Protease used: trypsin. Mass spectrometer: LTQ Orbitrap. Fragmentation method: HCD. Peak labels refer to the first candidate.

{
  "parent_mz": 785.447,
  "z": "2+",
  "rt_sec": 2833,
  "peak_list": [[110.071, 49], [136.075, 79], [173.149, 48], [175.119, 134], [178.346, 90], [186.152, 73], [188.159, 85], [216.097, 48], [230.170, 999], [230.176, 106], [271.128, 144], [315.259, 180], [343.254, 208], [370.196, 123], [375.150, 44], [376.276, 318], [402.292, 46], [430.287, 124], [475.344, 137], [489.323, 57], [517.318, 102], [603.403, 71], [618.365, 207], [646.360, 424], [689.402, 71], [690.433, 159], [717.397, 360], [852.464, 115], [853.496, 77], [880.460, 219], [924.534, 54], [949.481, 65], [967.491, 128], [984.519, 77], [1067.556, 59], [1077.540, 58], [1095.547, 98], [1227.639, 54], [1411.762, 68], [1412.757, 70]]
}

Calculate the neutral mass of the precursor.
From (m/z − 1.00728) × 2 we get 1568.879 Da.

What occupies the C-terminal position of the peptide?
Residue: lysine (K).

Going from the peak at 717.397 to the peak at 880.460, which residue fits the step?
The step is 163.063; tyrosine (Y) has residue mass 163.063 and matches it.

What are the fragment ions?
y1 +K[+229.1629] 376.276 | y2 +V 475.344 | y3 +Q 603.403 | y4 +S 690.433 | y5 +Y 853.496 | y6 +A 924.534 | y9 +SSE 1227.639 | b1 +[+229.1629]-L 343.254 | b2 +S 430.287 | b3 +S 517.318 | b4 +E 646.360 | b5 +A 717.397 | b6 +Y 880.460 | b7 +S 967.491 | b8 +Q 1095.547 | b7-H2O 949.481 | b8-H2O 1077.540 | a1 315.259 | a2 402.292 | a3 489.323 | a4 618.365 | a5 689.402 | a6 852.464 | a8 1067.556 | int. SQ 216.097 | int. SSEA 375.150 | immonium Y 136.075 | cleaved tag 230.170

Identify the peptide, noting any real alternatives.
1) [+229.1629]-LSSEAYSQVK[+229.1629] (0.99)